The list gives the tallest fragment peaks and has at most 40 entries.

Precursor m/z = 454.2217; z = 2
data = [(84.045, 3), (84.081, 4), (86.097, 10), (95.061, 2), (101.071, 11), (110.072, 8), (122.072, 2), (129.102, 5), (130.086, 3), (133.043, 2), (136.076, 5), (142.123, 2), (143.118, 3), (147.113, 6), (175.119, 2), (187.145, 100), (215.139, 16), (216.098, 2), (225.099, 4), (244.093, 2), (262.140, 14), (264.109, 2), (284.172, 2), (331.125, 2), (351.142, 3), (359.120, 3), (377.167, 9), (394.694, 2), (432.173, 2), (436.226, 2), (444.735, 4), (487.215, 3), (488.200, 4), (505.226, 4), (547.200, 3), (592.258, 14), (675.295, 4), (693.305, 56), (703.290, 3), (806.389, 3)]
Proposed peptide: TLTSQDDK
Certainty: very high, 99%
Monoisotopic mass: 906.4294 Da | Mass error: -0.7 ppm | Explained intensity: 85% | Backbone bonds with an ion: 7 of 7 | Taxon: Homo sapiens | Residues whose order the peaks leave open: none
Peak annotations: 147.113 = y1 +K, 262.140 = y2 +D, 377.167 = y3 +D, 505.226 = y4 +Q, 592.258 = y5 +S, 693.305 = y6 +T, 806.389 = y7 +L, 215.139 = b2 +TL, 129.102 = y1-H2O, 130.086 = y1-NH3, 487.215 = y4-H2O, 488.200 = y4-NH3, 675.295 = y6-H2O, 394.694 = y7-H2O++, 187.145 = a2, 216.098 = SQ internal, 244.093 = QD internal, 331.125 = SQD internal, 359.120 = QDD internal, 432.173 = TSQD internal, 84.045 = immonium Q-NH3, 84.081 = immonium K-NH3, 86.097 = immonium L/I, 101.071 = immonium Q

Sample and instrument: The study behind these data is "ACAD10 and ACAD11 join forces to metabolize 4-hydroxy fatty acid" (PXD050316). The sample was sourced from Homo sapiens. Conditions of this sample: material: cell lysate affinity pull-down; extract: anti-HA pull-down. Digestion was done with trypsin. Acquired on Orbitrap Fusion Lumos with HCD.